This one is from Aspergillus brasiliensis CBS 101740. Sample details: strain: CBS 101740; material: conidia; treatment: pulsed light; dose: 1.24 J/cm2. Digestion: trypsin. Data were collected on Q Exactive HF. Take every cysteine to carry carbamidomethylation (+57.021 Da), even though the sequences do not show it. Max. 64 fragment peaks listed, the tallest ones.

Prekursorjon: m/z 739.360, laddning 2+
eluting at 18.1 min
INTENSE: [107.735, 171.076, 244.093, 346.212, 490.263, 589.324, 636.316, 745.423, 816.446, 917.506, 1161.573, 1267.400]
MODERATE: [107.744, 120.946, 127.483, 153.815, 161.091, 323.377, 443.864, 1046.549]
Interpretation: STQDETAGVVGSAQK - very strong
Monoisotopic mass: 1476.7056 Da
Protein match: Uncharacterized protein (ASPBRDRAFT_141046, A0A1L9V0J0)
Residues: 396-410
Taxon: Aspergillus brasiliensis
Order taken from the database: S1-Q3, G8-V9, G11-S12, A13-K15
Marked peaks: 161.091 (a2) | 171.076 (b2-18) | 244.093 (int QD) | 346.212 (y3) | 490.263 (y5) | 589.324 (y6) | 636.316 (y13-18(2+)) | 745.423 (y8) | 816.446 (y9) | 917.506 (y10) | 1046.549 (y11) | 1161.573 (y12)